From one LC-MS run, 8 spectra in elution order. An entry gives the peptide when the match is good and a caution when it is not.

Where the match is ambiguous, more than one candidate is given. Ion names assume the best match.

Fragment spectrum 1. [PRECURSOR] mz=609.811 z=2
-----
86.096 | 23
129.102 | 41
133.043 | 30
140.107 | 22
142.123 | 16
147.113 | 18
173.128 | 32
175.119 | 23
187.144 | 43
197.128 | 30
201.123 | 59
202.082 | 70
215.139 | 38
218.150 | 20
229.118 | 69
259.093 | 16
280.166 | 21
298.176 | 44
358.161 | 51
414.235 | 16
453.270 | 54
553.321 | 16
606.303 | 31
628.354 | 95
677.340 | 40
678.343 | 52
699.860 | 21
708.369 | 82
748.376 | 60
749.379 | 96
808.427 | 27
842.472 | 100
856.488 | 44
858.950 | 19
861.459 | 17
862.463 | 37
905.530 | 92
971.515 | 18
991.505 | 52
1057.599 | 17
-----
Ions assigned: y1 at 175.12, y4 at 606.30, y5 at 677.34, y6 at 748.38, y7 at 861.46, b2 at 229.12, b3 at 358.16, a2 at 201.12, internal AASK(prop) at 414.24, imm L/I at 86.10, imm C(cam) at 133.04
Potential peptides: {"VEEIAASK(prop)C(cam)R": "90%"}
Modified residues: propionylation on K8 and carbamidomethylation on C9
Molecular formula: C50H87N15O18S
Theoretical neutral mass: 1217.6074 Da
Share of listed intensity explained: 25%
Order taken from the database: V1-E2, S7-C9

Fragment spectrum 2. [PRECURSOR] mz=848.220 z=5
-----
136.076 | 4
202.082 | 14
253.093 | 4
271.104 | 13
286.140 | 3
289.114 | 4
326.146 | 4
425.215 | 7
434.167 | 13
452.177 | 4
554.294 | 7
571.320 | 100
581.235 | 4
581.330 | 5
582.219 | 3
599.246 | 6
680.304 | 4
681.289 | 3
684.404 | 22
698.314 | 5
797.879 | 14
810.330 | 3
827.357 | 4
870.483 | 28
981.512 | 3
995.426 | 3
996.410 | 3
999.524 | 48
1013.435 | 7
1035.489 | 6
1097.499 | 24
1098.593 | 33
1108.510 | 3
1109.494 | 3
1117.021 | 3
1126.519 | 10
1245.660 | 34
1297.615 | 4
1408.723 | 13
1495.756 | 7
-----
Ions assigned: y15(2+) at 797.88, b20(2+) at 1035.49, b21(2+) at 1117.02, b8-NH3 at 827.36, b21-NH3(2+) at 1108.51, imm Y at 136.08
Potential peptides: {"TDM(ox)AGPK(prop)ATKSPEEGAETPVYLALLPPDAEGPHGQFVSEK": "15%", "TDM(ox)AGPKATK(prop)SPEEGAETPVYLALLPPDAEGPHGQFVSEK": "10%", "none of these": "75%"}
Too few site-determining ions to place the modification firmly.

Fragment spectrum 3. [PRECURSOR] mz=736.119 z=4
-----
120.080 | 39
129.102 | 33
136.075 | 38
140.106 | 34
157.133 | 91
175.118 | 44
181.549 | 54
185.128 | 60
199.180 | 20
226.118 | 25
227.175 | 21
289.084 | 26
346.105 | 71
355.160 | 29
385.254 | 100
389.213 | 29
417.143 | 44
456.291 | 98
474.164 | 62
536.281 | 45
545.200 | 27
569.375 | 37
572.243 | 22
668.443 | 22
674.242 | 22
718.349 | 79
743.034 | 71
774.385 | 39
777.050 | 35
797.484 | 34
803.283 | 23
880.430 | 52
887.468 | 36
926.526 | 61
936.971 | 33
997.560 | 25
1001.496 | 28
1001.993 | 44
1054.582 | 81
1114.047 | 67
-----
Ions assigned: y1 at 175.12, y6 at 774.39, y7 at 887.47, y13(2+) at 880.43, y14(2+) at 936.97, y15(2+) at 1001.50, y17(2+) at 1114.05, y17(3+) at 743.03, b2 at 185.13, a2 at 157.13, internal PQE at 355.16, imm Y at 136.08, y15(2+)+i at 1001.99
Potential peptides: {"ALEEGLTPQEIC(cam)DK(prop)YHIIHADIYR with an M+1 precursor": "40%", "none of these": "60%"}

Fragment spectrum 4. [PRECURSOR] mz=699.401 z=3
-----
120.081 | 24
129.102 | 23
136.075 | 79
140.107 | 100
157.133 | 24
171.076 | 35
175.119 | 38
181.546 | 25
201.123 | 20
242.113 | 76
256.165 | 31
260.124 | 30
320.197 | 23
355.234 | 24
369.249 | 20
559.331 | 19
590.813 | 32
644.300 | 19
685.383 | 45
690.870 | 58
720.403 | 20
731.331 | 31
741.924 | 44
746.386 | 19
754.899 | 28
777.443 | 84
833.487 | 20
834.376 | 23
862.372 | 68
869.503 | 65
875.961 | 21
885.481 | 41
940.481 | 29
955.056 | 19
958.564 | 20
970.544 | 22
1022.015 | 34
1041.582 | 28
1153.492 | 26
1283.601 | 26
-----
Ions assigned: y5 at 720.40, y6 at 833.49, y7 at 970.54, y8 at 1041.58, y12(2+) at 685.38, y13(2+) at 741.92, y14(2+) at 777.44, y15(2+) at 869.50, b3 at 260.12, y1-H2O at 129.10, b2-H2O at 171.08, b3-H2O at 242.11, internal AVK(prop) at 355.23, internal K(prop)AL at 369.25, imm F at 120.08
Potential peptides: {"STAVK(prop)ALTGGIAHLFK(prop)QNK": "65%", "STAVK(prop)ALTGGIAHLFKQNK(prop)": "25%"}
Too few site-determining ions to place the modification firmly.

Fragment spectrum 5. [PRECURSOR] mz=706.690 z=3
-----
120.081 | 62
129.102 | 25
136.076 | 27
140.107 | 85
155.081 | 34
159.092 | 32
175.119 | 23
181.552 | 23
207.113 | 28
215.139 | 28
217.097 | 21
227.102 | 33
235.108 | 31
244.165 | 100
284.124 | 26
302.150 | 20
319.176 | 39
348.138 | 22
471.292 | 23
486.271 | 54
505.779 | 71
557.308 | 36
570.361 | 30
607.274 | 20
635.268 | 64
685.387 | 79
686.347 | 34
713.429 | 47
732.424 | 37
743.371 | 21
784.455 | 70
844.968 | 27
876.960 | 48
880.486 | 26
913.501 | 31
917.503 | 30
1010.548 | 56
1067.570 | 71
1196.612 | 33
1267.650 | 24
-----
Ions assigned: y2 at 244.17, y4 at 471.29, y5 at 570.36, y6 at 685.39, y7 at 784.46, y8 at 913.50, y9 at 1010.55, y9(2+) at 505.78, y10 at 1067.57, y11 at 1196.61, y12 at 1267.65, y16(2+) at 876.96, b2 at 235.11, y1-H2O at 129.10, b2-H2O at 217.10, b3-H2O at 348.14, a2 at 207.11, internal PG at 155.08, internal PE at 227.10, internal EGP at 284.12, internal PGF at 302.15, internal PGFK(prop) at 486.27, internal PGFK(prop)A at 557.31, internal PGFK(prop)AE at 686.35, imm F at 120.08
Potential peptides: {"FSMPGFK(prop)AEGPEVDVNLPK": "85%", "none of these": "15%"}
Modified residues: propionylation on K7
Molecular formula: C97H148N22O29S
Theoretical neutral mass: 2117.0503 Da
Share of listed intensity explained: 67%
Order taken from the database: F1-S2, P4-K7, N16-L17, P18-K19

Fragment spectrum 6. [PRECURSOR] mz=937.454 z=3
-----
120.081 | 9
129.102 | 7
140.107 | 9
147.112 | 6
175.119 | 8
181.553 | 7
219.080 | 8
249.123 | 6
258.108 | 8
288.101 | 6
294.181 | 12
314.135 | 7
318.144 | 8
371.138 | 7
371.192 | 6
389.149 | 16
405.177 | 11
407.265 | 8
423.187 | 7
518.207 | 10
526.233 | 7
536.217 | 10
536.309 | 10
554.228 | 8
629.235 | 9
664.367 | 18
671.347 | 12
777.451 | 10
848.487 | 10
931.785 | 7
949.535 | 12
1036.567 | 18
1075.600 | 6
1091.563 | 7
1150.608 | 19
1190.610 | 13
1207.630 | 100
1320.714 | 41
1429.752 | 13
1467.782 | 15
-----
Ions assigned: y1 at 175.12, y13(2+) at 671.35, y21(2+) at 1091.56, b5 at 629.24, prec-NH3(3+) at 931.79
Potential peptides: {"C(pyrocam)DRVDQLTAQLADLAARGEGESPQAR": "35%", "none of these": "65%"}

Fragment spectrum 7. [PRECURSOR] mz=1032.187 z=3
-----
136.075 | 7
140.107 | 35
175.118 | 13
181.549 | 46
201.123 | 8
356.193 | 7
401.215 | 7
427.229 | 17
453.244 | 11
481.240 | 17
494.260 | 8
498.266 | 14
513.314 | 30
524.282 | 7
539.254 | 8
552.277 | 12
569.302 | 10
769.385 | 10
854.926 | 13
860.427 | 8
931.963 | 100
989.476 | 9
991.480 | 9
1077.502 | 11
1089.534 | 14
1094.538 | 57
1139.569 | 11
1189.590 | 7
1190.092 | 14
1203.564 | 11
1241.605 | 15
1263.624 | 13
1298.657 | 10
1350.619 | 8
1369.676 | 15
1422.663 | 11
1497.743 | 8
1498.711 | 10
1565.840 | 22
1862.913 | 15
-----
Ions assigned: y1 at 175.12, y4 at 513.31, y7 at 860.43, y9 at 1094.54, y10 at 1241.61, y11 at 1369.68, y12 at 1498.71, y14(2+) at 854.93, y16 at 1862.91, y16(2+) at 931.96, y17(2+) at 989.48, y19(2+) at 1089.53, y21(2+) at 1189.59, b4 at 427.23, b5 at 498.27, b6 at 569.30, y9-NH3(2+) at 539.25, b5-NH3 at 481.24, b6-NH3 at 552.28, internal TV at 201.12, internal GNK(prop) at 356.19, internal PGPLE at 494.26, y21(2+)+i at 1190.09
Potential peptides: {"AGNK(prop)AAFTVSLDPGPLEQFPHSMEPQLR with an M+1 precursor": "90%"}
Modified residues: propionylation on K4
Molecular formula: C138H213N37O42S
Theoretical neutral mass: 3092.5390 Da
Share of listed intensity explained: 64%
Order taken from the database: A1-K4, T8-V9, S10-L11, P13-G14, P15-L16, P20-H21, S22-E24, P25-L27

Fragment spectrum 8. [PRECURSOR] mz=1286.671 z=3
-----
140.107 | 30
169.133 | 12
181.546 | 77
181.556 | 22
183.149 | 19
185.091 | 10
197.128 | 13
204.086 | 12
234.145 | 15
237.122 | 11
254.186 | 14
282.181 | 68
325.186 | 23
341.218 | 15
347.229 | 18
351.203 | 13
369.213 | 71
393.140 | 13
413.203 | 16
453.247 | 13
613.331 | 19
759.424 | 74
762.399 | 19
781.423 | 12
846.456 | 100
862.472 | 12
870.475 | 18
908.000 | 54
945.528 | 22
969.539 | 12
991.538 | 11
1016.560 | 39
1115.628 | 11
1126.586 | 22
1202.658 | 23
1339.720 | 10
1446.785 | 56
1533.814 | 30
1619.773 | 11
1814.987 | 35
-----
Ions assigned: y2 at 234.15, y3 at 347.23, y7 at 759.42, y8 at 846.46, y9 at 945.53, y10 at 1016.56, y11 at 1115.63, y12 at 1202.66, y14 at 1446.79, y15 at 1533.81, y17 at 1814.99, y17(2+) at 908.00, b11 at 1126.59, a2 at 237.12, internal PV-CO at 169.13, internal SP at 185.09, internal PV at 197.13, internal PK(prop)-CO at 254.19, internal PK(prop) at 282.18, internal PVQ at 325.19, internal PK(prop)S-H2O at 351.20, internal PK(prop)S at 369.21, internal YGGD at 393.14, internal PSLD at 413.20, internal PVQQ at 453.25, internal PK(prop)SPF at 613.33
Potential peptides: {"YTPVQQGPVGVNVTYGGDPIPK(prop)SPFSVAVSPSLDLSK with an M+1 precursor": "40%", "none of these": "60%"}

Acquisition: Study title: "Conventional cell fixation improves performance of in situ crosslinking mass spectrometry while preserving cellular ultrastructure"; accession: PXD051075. The study covers Escherichia coli and Homo sapiens. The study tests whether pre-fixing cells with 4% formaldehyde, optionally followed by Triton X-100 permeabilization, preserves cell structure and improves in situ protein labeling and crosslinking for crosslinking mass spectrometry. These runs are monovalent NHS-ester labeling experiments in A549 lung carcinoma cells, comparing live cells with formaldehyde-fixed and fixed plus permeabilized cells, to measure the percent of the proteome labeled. Digested with trypsin. How were the spectra acquired? On Orbitrap Eclipse, using HCD.